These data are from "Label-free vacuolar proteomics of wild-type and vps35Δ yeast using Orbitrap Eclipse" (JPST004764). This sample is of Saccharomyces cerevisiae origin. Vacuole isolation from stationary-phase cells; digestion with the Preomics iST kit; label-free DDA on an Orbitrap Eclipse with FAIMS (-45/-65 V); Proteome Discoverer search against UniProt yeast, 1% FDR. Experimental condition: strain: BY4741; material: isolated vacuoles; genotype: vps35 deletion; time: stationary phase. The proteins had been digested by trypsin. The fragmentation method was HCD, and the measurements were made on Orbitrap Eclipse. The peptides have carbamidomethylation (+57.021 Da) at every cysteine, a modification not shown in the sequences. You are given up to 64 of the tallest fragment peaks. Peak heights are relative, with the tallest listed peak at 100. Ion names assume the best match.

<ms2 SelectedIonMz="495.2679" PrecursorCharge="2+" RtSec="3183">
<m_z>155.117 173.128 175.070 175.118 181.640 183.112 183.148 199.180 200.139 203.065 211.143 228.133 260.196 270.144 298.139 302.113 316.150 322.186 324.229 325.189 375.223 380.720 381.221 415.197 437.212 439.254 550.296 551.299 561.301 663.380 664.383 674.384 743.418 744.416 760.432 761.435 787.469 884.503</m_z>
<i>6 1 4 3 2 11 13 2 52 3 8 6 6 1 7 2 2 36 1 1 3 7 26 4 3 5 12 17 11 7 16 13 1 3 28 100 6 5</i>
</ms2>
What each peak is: 260.20 -> y2 | 375.22 -> y3 | 561.30 -> y4 | 674.38 -> y5 | 787.47 -> y6 | 203.07 -> b2 | 316.15 -> b3 | 298.14 -> b3-18 | 175.07 -> a2
Matches:
1. DSLLWDLK - 90%
Mods: none | Elemental formula: C46H72N10O14 | Theoretical neutral mass: 988.5229 Da | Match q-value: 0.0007 | Protein match: Restriction of telomere capping protein 1 (RTC1, Q08281) | Protein's organism: Saccharomyces cerevisiae | Precursor neutral mass: 988.521 Da | Order not shown by the fragments: D1-S2, L7-K8
Apparently also in the isolation window: NLPLLDFR [z=2] - 175.12 -> y1 | 228.13 -> b2 | 322.19 -> y2 | 437.21 -> y3 | 550.30 -> y4 | 663.38 -> y5 | 760.43 -> y6